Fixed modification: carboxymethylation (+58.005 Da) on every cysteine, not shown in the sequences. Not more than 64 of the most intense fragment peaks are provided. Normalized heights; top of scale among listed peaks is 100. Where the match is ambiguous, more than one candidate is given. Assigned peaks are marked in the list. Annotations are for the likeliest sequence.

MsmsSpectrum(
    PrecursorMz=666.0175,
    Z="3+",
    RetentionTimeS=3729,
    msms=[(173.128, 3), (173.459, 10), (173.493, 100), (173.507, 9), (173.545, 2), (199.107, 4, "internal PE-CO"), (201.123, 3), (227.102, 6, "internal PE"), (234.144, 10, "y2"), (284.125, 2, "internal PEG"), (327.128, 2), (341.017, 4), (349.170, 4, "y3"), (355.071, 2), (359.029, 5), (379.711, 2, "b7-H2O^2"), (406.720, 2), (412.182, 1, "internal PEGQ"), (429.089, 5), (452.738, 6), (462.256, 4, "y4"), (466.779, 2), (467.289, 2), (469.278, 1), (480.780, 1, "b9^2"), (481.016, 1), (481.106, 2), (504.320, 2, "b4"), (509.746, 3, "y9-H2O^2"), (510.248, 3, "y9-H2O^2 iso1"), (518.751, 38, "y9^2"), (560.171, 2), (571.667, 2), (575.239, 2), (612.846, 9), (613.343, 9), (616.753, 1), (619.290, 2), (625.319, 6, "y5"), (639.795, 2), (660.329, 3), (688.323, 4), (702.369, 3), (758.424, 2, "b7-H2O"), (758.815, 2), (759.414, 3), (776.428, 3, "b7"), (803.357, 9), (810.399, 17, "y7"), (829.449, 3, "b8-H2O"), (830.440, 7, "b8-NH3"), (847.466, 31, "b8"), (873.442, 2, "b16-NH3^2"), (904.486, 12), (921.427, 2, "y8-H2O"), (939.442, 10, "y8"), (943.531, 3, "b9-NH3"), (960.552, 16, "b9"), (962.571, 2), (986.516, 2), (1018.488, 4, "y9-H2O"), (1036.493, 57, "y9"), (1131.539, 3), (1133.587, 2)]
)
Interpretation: YKVLNASAIPEGQYIDSK [confident]
Modifications: none; Monoisotopic mass: 1995.0313 Da; Precursor mass error: -0.3 ppm; Bonds covered: 10 of 17

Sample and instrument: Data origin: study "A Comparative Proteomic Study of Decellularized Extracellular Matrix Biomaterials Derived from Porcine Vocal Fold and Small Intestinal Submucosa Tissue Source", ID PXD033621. The sample comes from Sus scrofa. Sample conditions: material: vocal fold; treatment: native (not decellularized). Proteins were proteolysed with trypsin. Measured on Orbitrap Fusion.